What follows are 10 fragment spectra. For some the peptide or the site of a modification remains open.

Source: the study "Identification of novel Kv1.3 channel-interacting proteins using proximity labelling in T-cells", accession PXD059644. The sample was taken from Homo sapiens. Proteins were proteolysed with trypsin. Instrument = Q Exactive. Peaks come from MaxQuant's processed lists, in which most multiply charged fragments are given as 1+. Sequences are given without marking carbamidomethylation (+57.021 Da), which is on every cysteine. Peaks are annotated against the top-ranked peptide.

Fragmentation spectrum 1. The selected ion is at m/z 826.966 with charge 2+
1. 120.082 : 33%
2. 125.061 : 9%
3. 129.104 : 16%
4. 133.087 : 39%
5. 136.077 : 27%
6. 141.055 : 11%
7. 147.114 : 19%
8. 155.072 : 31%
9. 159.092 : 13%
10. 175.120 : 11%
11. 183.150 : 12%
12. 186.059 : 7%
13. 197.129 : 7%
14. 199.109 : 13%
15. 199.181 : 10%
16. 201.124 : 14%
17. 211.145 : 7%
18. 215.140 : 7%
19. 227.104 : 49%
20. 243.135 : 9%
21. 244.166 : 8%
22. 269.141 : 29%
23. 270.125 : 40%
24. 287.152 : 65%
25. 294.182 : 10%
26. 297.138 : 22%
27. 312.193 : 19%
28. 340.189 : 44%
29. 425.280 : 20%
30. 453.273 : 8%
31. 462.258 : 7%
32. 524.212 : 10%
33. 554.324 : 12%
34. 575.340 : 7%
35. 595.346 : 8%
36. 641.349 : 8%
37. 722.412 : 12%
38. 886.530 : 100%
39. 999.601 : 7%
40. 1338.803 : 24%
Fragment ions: 147.11 (y(1) +K) | 462.26 (y(4) +ESV) | 575.34 (y(5) +I) | 886.53 (y(8) +PTL) | 999.60 (y(9) +I) | 1338.80 (y(12) +PEL) | 129.10 (y(1)-18) | 297.14 (b(2)-18) | 524.21 (b(4)-17) | 287.15 (a(2)) | 294.18 (IPT-18 internal) | 312.19 (IPT internal) | 340.19 (PEL internal) | 425.28 (LIPT internal) | 453.27 (PELI internal) | 554.32 (PTLIE internal) | 159.09 (imm. W)
Peptide call: QWPELIPTLIESVK (confidence 90%)
Bond coverage: 6 of 13; Protein: Importin-11 (IPO11, Q9UI26); Residues: 124-137

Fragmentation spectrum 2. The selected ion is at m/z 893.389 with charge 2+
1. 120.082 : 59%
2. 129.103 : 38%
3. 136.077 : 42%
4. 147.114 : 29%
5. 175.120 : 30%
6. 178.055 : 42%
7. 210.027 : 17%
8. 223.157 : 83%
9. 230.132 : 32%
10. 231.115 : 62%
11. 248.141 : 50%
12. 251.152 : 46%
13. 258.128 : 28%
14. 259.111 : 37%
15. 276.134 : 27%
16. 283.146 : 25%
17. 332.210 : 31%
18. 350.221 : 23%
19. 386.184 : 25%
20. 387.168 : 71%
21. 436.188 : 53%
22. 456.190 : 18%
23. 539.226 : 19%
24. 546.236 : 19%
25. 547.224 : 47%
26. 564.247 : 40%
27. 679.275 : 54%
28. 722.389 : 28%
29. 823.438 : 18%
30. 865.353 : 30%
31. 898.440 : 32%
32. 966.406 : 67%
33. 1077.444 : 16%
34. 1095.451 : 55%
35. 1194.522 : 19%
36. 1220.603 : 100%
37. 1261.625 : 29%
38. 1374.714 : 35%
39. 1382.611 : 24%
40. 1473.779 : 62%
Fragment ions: 147.11 (y(1) +K) | 436.19 (y(3) +CE) | 564.25 (y(4) +Q) | 679.28 (y(5) +D) | 865.35 (y(6) +W) | 966.41 (y(7) +T) | 1095.45 (y(8) +E) | 1194.52 (y(9) +V) | 1382.61 (y(11) +ST) | 276.13 (b(2) +QF) | 129.10 (y(1)-18) | 546.24 (y(4)-18) | 547.22 (y(4)-17) | 1077.44 (y(8)-18) | 539.23 (y(8)-18^2) | 258.13 (b(2)-18) | 259.11 (b(2)-17) | 386.18 (b(3)-18) | 387.17 (b(3)-17) | 248.14 (a(2)) | 120.08 (imm. F)
Peptide call: QFQSTVETWDQCEK (confidence 99%)
Bond coverage: 10 of 13; Protein: Nesprin-2 (SYNE2, Q8WXH0); Residues: 5804-5817

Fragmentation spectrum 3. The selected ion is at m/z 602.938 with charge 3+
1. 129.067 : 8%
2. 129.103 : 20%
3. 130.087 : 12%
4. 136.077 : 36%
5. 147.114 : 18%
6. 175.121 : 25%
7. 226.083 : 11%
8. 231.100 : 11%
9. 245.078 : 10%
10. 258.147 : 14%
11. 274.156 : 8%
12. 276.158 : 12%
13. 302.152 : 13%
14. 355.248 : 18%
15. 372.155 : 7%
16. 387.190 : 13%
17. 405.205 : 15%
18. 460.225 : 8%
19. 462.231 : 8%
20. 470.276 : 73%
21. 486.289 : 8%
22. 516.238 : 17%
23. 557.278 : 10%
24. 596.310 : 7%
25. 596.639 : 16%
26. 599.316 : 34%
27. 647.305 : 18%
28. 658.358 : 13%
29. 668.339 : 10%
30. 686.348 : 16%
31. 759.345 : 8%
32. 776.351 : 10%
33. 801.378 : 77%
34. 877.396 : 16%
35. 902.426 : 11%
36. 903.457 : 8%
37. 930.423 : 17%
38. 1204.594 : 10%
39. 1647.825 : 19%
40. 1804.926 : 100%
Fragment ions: 147.11 (y(1) +K) | 276.16 (y(2) +E) | 405.21 (y(3) +E) | 647.31 (y(5) +NQ) | 776.35 (y(6) +E) | 877.40 (y(7) +T) | 355.25 (b(3) +RVV) | 470.28 (b(4) +D) | 599.32 (b(5) +E) | 686.35 (b(6) +S) | 801.38 (b(7) +D) | 930.42 (b(8) +E) | 516.24 (b(9)^2 +T) | 129.10 (y(1)-18) | 130.09 (y(1)-17) | 258.15 (y(2)-18) | 387.19 (y(3)-18) | 668.34 (b(6)-18) | 658.36 (a(6)) | 902.43 (a(8)) | 231.10 (ET internal) | 245.08 (DE internal) | 372.16 (ENQ internal)
Peptide call: RVVDESDETENQEEK (confidence 99%)
Bond coverage: 11 of 14; Protein: WD repeat and HMG-box DNA-binding protein 1 (WDHD1, O75717); Residues: 1085-1099

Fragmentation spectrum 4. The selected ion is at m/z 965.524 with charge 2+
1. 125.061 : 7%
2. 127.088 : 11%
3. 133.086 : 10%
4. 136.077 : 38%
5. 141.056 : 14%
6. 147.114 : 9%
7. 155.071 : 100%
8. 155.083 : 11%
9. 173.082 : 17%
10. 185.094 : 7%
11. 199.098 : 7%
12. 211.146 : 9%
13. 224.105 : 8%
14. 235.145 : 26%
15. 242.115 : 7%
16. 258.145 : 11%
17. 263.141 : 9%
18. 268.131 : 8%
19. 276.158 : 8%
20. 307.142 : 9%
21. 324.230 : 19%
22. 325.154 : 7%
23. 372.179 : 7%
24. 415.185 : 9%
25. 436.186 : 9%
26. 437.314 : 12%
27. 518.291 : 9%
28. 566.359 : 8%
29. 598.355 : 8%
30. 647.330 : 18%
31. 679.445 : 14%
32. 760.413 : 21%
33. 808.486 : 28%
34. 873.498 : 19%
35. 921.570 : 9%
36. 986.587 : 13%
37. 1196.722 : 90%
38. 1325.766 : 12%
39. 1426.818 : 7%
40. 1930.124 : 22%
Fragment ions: 147.11 (y(1) +K) | 276.16 (y(2) +E) | 518.29 (y(4) +EI) | 647.33 (y(5) +E) | 760.41 (y(6) +L) | 873.50 (y(7) +L) | 986.59 (y(8) +L) | 1196.72 (y(10) +PL) | 1325.77 (y(11) +E) | 1426.82 (y(12) +T) | 263.14 (b(2) +VY) | 258.15 (y(2)-18) | 235.15 (a(2)) | 127.09 (GP-28 internal) | 155.08 (GP internal) | 185.09 (PS internal) | 211.15 (PL internal) | 224.11 (GPS-18 internal) | 242.12 (GPS internal) | 324.23 (PLL internal) | 372.18 (LEE internal) | 415.19 (PSTE internal) | 437.31 (PLLL internal) | 679.45 (PLLLLE internal) | 136.08 (imm. Y)
Peptide call: VYGPSTEPLLLLEEIEK (confidence 99%)
Bond coverage: 11 of 16; Protein: NEDD4-binding protein 1 (N4BP1, O75113); Residues: 370-386

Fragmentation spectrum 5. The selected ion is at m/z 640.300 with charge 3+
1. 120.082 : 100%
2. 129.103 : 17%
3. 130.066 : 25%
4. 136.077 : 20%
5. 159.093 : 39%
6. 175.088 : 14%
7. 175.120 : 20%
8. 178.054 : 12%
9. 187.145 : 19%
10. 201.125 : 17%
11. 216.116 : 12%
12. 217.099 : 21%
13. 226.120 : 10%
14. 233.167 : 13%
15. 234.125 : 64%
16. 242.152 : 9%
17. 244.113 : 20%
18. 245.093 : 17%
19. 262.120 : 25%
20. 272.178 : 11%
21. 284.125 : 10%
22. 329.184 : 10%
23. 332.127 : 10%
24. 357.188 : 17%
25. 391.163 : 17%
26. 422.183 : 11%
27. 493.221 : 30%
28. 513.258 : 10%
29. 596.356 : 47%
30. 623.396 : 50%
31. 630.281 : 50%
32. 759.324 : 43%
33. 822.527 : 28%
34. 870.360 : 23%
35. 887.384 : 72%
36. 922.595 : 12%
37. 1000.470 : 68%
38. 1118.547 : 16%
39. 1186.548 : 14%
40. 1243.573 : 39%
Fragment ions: 175.12 (y(1) +R) | 422.18 (y(3) +CS) | 493.22 (y(4) +A) | 630.28 (y(5) +H) | 759.32 (y(6) +E) | 887.38 (y(7) +Q) | 1000.47 (y(8) +L) | 1186.55 (y(9) +W) | 1243.57 (y(10) +G) | 262.12 (b(2) +NF) | 391.16 (b(3) +E) | 870.36 (y(7)-17) | 245.09 (b(2)-17) | 234.13 (a(2)) | 242.15 (LQ internal) | 120.08 (imm. F) | 159.09 (imm. W)
Peptide call: NFEATLGWLQEHACSR (confidence 99%)
Bond coverage: 11 of 15; Protein: Leucine--tRNA ligase, cytoplasmic (LARS1, Q9P2J5); Residues: 560-575

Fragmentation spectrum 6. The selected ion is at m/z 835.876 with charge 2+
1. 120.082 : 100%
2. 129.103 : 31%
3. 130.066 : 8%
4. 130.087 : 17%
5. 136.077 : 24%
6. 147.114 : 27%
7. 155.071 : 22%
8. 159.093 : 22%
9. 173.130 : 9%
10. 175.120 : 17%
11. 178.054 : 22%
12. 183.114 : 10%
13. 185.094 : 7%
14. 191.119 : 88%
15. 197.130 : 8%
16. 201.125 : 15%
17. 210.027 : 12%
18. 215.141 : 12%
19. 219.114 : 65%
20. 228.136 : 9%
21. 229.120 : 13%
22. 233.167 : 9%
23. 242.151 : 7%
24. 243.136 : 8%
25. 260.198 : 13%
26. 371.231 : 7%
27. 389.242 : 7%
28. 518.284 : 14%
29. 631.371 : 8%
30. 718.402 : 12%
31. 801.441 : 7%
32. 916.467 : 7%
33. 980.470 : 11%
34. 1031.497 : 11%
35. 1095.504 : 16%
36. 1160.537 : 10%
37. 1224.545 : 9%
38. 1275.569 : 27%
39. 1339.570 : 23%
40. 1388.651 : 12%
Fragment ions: 147.11 (y(1) +K) | 260.20 (y(2) +I) | 389.24 (y(3) +E) | 518.28 (y(4) +E) | 631.37 (y(5) +L) | 718.40 (y(6) +S) | 980.47 (y(8) +DM[Oxidation]) | 1095.50 (y(9) +D) | 1224.55 (y(10) +E) | 1339.57 (y(11) +D) | 219.11 (b(2) +AF) | 129.10 (y(1)-18) | 130.09 (y(1)-17) | 371.23 (y(3)-18) | 801.44 (y(7)-64) | 916.47 (y(8)-64) | 1031.50 (y(9)-64) | 1160.54 (y(10)-64) | 1275.57 (y(11)-64) | 1388.65 (y(12)-64) | 191.12 (a(2)) | 173.13 (SL-28 internal) | 183.11 (SL-18 internal) | 201.13 (SL internal) | 215.14 (LE-28 internal) | 229.12 (LD internal) | 243.14 (LE internal) | 120.08 (imm. F)
Peptide call: AFLDEDDM[Oxidation]SLEEIK (confidence 99%)
Bond coverage: 11 of 13; Protein: Ankyrin repeat and LEM domain-containing protein 2 (ANKLE2, Q86XL3); Residues: 639-652

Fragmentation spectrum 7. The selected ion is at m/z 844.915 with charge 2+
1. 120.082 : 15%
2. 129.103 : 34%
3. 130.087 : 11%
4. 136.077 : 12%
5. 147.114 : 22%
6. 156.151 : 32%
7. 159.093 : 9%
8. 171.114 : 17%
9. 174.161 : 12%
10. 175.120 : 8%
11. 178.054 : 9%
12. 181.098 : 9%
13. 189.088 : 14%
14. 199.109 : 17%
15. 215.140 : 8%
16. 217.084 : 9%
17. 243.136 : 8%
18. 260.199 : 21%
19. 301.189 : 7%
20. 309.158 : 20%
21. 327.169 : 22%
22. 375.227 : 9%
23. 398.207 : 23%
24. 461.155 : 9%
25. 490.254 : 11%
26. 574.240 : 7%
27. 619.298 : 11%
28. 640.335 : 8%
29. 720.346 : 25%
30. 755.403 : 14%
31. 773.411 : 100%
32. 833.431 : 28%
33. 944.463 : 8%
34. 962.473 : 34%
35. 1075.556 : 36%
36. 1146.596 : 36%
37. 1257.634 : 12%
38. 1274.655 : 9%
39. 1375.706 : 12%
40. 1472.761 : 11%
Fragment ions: 147.11 (y(1) +K) | 260.20 (y(2) +I) | 375.23 (y(3) +D) | 490.25 (y(4) +D) | 619.30 (y(5) +E) | 720.35 (y(6) +T) | 833.43 (y(7) +L) | 962.47 (y(8) +E) | 1075.56 (y(9) +L) | 1146.60 (y(10) +A) | 1274.66 (y(11) +Q) | 1375.71 (y(12) +T) | 1472.76 (y(13) +P) | 217.08 (b(2) +SE) | 129.10 (y(1)-18) | 130.09 (y(1)-17) | 944.46 (y(8)-18) | 1257.63 (y(11)-17) | 189.09 (a(2)) | 171.11 (PT-28 internal) | 181.10 (PT-18 internal) | 199.11 (PT internal) | 215.14 (LT internal) | 243.14 (LE internal) | 309.16 (PTQ-18 internal) | 327.17 (PTQ internal) | 398.21 (PTQA internal) | 461.16 (TEDD internal) | 640.34 (PTQALE internal)
Peptide call: SEPTQALELTEDDIK (confidence 99%)
Bond coverage: 13 of 14; Protein: Thioredoxin-like protein 1 (TXNL1, O43396); Residues: 212-226

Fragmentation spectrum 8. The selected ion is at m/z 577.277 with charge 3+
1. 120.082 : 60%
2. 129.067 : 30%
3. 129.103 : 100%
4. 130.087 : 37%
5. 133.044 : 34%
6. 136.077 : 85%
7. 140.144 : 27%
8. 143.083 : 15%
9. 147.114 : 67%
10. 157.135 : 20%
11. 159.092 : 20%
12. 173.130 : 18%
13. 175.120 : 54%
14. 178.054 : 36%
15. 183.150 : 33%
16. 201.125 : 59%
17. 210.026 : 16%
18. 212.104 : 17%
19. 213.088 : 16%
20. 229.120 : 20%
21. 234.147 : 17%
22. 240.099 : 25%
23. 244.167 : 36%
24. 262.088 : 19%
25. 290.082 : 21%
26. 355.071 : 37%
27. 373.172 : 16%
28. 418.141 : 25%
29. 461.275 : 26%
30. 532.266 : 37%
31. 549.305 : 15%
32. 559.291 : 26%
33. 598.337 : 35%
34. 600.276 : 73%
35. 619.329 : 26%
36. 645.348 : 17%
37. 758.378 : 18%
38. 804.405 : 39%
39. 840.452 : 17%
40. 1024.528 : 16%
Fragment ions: 147.11 (y(1) +K) | 461.28 (y(4) +SQV) | 598.34 (y(5) +H) | 229.12 (b(2) +VE) | 129.10 (y(1)-18) | 130.09 (y(1)-17) | 201.13 (a(2)) | 133.04 (imm. C(cam))
Peptide call: VECEQMLEIHSQVK (confidence 90%)
Bond coverage: 4 of 13; Protein: Spermatogenesis-associated protein 2 (SPATA2, Q9UM82); Residues: 171-184

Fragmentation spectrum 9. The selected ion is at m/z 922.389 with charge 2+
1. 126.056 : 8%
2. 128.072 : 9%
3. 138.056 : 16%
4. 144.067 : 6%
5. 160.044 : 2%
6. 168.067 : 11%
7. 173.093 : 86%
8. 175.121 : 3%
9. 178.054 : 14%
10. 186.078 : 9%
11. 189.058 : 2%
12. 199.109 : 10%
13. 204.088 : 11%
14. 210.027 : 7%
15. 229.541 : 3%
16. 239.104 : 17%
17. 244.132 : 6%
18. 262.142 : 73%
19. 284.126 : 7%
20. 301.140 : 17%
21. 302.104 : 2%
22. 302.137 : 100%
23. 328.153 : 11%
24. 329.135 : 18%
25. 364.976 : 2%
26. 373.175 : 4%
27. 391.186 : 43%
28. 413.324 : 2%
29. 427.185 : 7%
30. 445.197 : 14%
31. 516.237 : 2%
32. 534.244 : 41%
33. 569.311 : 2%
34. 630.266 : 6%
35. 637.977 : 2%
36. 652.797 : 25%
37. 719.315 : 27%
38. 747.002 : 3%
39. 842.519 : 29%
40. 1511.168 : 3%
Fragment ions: none made
Peptide call: none found

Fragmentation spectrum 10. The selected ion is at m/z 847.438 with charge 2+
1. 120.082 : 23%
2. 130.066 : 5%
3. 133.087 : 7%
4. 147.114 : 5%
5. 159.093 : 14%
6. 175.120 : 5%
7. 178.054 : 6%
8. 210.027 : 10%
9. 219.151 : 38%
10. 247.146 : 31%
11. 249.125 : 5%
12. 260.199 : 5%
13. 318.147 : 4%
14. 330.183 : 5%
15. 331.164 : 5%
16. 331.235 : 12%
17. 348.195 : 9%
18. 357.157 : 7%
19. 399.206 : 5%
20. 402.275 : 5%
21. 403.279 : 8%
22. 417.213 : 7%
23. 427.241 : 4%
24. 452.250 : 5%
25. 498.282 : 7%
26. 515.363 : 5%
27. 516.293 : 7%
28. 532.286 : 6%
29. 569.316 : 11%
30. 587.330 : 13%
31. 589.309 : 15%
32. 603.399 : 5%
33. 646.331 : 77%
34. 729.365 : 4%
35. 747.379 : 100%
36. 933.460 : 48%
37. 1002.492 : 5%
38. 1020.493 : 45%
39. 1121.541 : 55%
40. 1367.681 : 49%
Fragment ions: 175.12 (y(1) +R) | 933.46 (y(8)) | 1020.49 (y(9) +S) | 1121.54 (y(10) +T) | 1002.49 (y(9)-18) | 120.08 (imm. F) | 159.09 (imm. W)
Peptide call: AAILGFTSPVWAM[Oxidation]TGR (confidence 70%)